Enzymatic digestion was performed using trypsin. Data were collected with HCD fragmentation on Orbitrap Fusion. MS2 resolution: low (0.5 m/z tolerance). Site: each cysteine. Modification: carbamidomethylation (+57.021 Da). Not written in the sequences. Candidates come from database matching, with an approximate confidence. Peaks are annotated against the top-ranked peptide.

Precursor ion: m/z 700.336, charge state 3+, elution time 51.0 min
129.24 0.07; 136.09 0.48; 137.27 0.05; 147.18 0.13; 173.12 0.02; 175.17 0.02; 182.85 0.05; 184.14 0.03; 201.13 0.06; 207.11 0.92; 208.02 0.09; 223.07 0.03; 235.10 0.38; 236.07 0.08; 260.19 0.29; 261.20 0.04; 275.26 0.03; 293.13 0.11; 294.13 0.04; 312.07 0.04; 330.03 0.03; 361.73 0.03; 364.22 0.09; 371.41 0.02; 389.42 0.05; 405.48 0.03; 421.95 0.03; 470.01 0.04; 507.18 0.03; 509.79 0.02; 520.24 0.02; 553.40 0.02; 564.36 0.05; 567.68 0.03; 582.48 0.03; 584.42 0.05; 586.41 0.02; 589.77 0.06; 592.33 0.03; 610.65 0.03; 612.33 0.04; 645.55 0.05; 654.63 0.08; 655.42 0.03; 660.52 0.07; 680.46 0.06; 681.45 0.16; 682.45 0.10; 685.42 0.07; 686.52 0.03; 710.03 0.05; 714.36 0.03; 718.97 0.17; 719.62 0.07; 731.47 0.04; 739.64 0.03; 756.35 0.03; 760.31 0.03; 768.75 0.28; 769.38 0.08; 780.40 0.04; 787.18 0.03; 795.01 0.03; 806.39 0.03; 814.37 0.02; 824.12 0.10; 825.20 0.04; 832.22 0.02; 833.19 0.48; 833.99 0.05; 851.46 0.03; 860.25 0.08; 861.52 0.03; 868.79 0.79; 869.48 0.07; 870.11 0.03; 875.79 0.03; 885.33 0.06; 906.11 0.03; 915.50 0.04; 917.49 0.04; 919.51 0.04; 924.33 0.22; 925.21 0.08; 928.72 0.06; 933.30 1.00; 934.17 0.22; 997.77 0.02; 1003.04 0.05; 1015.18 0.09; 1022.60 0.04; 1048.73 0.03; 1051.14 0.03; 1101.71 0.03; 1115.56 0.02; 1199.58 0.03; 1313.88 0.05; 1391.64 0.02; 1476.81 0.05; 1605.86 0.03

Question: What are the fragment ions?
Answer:
147.18 → y1 +K
260.19 → y2 +I
389.42 → y3 +E
681.45 → y5 +EY
780.40 → y6 +V
851.46 → y7 +A
1022.60 → y9 +GN
654.63 → y11(2+) +RE
718.97 → y12(2+) +E
768.75 → y13(2+) +V
833.19 → y14(2+) +E
868.79 → y15(2+) +A
933.30 → y16(2+) +E
235.10 → b2 +AY
364.22 → b3 +E
564.36 → b5 +AE
660.52 → b12(2+)
824.12 → y14-H2O(2+)
207.11 → a2
924.33 → y16-H2O(2+) or y16-NH3(2+)
136.09 → immonium Y

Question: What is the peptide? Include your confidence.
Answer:
  AYEAEVEREGNAVEYEIK (prob. 99%)